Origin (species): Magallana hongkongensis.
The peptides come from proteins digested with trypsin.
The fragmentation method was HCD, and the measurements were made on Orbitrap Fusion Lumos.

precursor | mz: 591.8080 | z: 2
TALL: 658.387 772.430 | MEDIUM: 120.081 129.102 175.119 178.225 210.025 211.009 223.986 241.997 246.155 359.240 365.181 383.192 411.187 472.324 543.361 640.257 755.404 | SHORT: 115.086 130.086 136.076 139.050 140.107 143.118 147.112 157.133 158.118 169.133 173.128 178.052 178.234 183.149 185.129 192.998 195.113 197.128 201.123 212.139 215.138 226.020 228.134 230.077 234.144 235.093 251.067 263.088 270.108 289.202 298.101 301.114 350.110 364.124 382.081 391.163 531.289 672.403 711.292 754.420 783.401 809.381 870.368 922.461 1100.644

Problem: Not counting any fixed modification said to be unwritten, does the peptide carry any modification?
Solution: Yes: cyclisation to pyroglutamate on the N-terminus.

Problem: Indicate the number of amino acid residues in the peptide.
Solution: Length: 11 residues.

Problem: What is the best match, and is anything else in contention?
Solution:
1. [-17.0265]-QDAINDAILAR (0.99)

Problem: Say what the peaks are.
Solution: 157.133 int. AI-CO, 175.119 y1, 185.129 int. AI, 228.134 int. IN, 230.077 int. ND, 246.155 y2, 270.108 a3, 298.101 b3, 301.114 int. NDA, 359.240 y3, 383.192 a4, 411.187 b4, 472.324 y4, 543.361 y5, 640.257 b6, 658.387 y6, 711.292 b7, 754.420 y7-H2O, 755.404 y7-NH3, 772.430 y7